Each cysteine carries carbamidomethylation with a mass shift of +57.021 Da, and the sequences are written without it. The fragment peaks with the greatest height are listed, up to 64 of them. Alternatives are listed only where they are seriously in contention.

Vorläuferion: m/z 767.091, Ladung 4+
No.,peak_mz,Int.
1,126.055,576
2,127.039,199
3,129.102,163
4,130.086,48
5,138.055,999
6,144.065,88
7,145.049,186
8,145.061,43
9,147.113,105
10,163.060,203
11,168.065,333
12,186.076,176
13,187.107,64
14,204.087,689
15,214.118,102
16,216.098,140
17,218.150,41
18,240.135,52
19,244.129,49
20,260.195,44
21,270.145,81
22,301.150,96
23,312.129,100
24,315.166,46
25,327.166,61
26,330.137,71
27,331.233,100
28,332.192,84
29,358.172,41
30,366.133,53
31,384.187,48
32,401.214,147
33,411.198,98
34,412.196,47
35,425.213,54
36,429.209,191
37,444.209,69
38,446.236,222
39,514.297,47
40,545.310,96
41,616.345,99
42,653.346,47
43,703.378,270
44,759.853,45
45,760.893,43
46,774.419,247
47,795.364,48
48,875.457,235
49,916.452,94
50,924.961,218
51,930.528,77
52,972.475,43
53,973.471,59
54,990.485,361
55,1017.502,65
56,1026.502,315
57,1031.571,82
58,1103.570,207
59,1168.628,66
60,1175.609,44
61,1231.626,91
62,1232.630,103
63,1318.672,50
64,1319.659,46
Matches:
1. DN(HexNAc2Hex5)VTNHHTGVAGSLDAIK	probable, 90%
Formula: C123H201N27O63; Monoisotopic mass: 3064.3355 Da; Intensity explained: 48%; Backbone bonds with an ion: 8 of 17; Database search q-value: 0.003; Measured neutral mass: 3064.335 Da; Order not fixed by the main ion series: D1-V3, T4-N5, G9-D15
Peaks accounted for:
138.055  HexNAc fragment oxonium
204.087  HexNAc oxonium
168.065  HexNAc-2H2O oxonium
1026.502  Y1 2+
924.961  Y0 2+
429.209  int. NVTN
186.076  HexNAc-H2O oxonium
129.102  y1-H2O
216.098  int. TN
147.113  y1
214.118  int. NV
331.233  y3
301.150  a3
144.065  HexNAc fragment oxonium
1031.571  y11
930.528  y10
1168.628  y12
366.133  HexHexNAc oxonium
795.364  b16 2+
130.086  y1-NH3
653.346  y13 2+
315.166  int. NVT
759.853  b15 2+
260.195  y2
760.893  y15 2+
145.061  int. GS

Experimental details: Proteins were digested with trypsin. Measured on Q Exactive HF.